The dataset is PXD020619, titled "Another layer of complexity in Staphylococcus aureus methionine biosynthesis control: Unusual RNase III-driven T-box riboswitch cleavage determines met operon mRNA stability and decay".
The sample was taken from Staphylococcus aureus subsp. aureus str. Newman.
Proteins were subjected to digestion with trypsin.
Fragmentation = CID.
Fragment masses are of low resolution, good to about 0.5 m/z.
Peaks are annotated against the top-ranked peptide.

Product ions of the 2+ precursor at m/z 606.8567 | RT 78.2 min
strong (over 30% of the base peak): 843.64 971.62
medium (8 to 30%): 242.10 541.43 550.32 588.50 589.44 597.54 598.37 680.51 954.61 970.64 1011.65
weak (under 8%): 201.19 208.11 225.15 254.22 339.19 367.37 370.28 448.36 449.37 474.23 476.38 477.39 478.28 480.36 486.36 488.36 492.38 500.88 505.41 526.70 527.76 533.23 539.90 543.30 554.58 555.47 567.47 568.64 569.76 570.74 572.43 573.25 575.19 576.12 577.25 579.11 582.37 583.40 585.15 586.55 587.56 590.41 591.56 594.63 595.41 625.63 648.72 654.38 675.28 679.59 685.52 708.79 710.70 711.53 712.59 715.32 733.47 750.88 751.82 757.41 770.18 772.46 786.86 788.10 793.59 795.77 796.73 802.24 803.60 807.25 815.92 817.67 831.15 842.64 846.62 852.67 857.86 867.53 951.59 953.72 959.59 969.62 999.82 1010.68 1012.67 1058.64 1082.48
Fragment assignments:
  254.22 y2 +VK(+8)
  367.37 y3 +L
  480.36 y4 +L
  680.51 y6 +AE
  843.64 y7 +Y
  971.62 y8 +Q
  486.36 y8(2+)
  550.32 y9(2+) +Q
  242.10 b2 +LQ
  370.28 b3 +Q
  533.23 b4 +Y
  733.47 b6 +AE
  846.62 b7 +L
  959.59 b8 +L
  1058.64 b9 +V
  954.61 y8-17
  541.43 y9-18(2+)
  225.15 b2-17
  505.41 a4
Peptide call: LQQYAELLVK(+8)
Confidence: secure
Error: -1.4 ppm | Matched intensity: 49% | Bonds covered: 8 of 9 | Species: Staphylococcus aureus